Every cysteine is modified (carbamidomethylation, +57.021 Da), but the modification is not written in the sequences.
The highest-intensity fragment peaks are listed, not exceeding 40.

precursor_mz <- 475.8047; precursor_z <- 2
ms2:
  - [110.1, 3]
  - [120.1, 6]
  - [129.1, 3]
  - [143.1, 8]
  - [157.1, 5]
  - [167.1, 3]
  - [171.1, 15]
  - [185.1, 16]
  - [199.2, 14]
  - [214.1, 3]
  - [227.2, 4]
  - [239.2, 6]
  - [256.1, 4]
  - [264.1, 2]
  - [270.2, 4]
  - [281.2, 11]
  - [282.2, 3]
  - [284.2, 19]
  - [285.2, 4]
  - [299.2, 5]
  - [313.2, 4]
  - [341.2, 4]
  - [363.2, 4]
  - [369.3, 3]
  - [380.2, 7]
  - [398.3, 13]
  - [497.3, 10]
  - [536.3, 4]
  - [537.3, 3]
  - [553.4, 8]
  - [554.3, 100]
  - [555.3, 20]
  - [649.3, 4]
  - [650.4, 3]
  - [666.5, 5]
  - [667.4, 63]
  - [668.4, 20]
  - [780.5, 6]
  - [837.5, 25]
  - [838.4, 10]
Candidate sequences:
- LGIIGVVNR(+10): secure
Theoretical neutral mass: 949.5948 Da; Mass error: +0.0 ppm; Matched intensity: 79%
Peak annotations: y1 185.1; y2 299.2; y3 398.3; y4 497.3; y5 554.3; y6 667.4; y7 780.5; y8 837.5; b2 171.1; b3 284.2; b6 553.4; y1-H2O 167.1; y2-H2O 281.2; a2 143.1; a3 256.1; a4 369.3; y5 isotope 555.3; y6 isotope 668.4; y8 isotope 838.4

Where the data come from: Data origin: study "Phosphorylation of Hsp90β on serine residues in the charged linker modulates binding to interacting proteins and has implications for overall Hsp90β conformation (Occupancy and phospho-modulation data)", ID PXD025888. Species of origin: Homo sapiens. Note that the instrument was Orbitrap Fusion. Fragment m/z values are accurate only to about 0.5.